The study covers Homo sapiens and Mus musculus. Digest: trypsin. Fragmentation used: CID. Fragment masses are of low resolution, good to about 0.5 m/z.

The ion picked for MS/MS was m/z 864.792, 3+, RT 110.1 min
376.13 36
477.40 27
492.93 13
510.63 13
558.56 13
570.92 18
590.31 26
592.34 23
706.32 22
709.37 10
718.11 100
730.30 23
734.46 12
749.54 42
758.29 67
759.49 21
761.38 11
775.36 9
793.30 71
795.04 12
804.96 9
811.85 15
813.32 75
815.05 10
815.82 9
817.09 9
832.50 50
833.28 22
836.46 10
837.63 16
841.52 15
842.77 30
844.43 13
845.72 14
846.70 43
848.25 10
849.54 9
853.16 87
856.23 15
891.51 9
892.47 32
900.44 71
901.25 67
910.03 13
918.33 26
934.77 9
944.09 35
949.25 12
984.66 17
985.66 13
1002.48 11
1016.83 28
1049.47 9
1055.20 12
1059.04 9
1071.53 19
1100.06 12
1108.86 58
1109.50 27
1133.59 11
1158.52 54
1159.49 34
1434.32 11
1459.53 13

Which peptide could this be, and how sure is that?
[TMT6plex]-STTAPAPESSPGFLQVSNDTK[TMT6plex] (0.99)

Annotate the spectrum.
718.11 is y11++ | 900.44 is b16++ | 793.30 is y5 | 758.29 is b6 | 1108.86 is b20++ | 1158.52 is b10 | 376.13 is y1 | 944.09 is b17++ | 1159.49 is b10 isotope | 892.47 is y6 | 477.40 is y2 | 918.33 is y15++ | 590.31 is b4 | 730.30 is b13++ or a6 | 592.34 is y3 | 706.32 is y4 | 1071.53 is b9 | 570.92 is b10-H2O++ | 984.66 is b8 | 985.66 is b8 isotope | 1459.53 is b13 | 1100.06 is b20-H2O++ | 1133.59 is y8 | 1002.48 is y7-H2O or y17++ | 761.38 is y12++ | 775.36 is y5-H2O | 804.96 is y13++ | 891.51 is b16-H2O++ | 1049.47 is b19-H2O++

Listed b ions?
b4, b6, b8, b9, b10, b13, b16, b17 and b20.

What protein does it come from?
Kinase non-catalytic C-lobe domain-containing protein 1 (Kndc1, Q0KK55, Mus musculus), residues 637 to 657.